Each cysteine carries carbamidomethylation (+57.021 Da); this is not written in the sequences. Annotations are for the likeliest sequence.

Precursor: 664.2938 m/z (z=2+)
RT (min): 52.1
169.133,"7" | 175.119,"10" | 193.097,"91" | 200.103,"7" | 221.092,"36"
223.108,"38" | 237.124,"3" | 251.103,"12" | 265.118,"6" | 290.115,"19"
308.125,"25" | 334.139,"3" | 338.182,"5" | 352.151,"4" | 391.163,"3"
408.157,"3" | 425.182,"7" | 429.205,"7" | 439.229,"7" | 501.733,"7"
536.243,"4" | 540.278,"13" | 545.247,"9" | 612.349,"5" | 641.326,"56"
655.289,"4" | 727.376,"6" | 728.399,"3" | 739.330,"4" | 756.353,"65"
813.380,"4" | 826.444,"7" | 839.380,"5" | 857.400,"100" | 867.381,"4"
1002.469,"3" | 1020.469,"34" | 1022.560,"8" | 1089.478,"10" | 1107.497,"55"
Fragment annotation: 175.12 is y1 | 338.18 is y2 | 439.23 is y3 | 540.28 is y4 | 641.33 is y5 | 756.35 is y6 | 857.40 is y7 | 429.21 is y7 2+ | 1020.47 is y8 | 1107.50 is y9 | 221.09 is b2 | 308.13 is b3 | 739.33 is y6-NH3 | 501.73 is y8-H2O 2+ | 1089.48 is y9-H2O | 545.25 is y9-H2O 2+ | 290.12 is b3-H2O | 193.10 is a2 | 655.29 is prec-H2O 2+ | 223.11 is internal YS-CO | 237.12 is internal YT-CO | 251.10 is internal YS | 265.12 is internal YT | 334.14 is internal SYT-H2O | 352.15 is internal SYT
Likeliest peptide: GYSYTN(deam)TTTYR
Confidence: 0.99
Mods: deamidation on N6; Formula: C58H82N14O22; Cleavages seen: 9 of 10; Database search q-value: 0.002; Source protein: Uncharacterized protein (RvY_12594-1, A0A1D1VK14); Residues: 42-52; Observed mass: 1326.573 Da; Order not shown by the fragments: G1-Y2

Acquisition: The study covers Ramazzottius varieornatus and Hypsibius exemplaris. Storage cells from 100 starved adults per replicate isolated in HBSS, filtered (35 µm), processed with iST kit (lysis, trypsin digestion); nanoLC C18 120 min gradient, Orbitrap Exploris 480 with FAIMS (CV -45/-60), DDA HCD. Experimental condition: material: storage cells; treatment: starved 48 h. Proteolysis was carried out with trypsin. Setup: Orbitrap Exploris 480, HCD.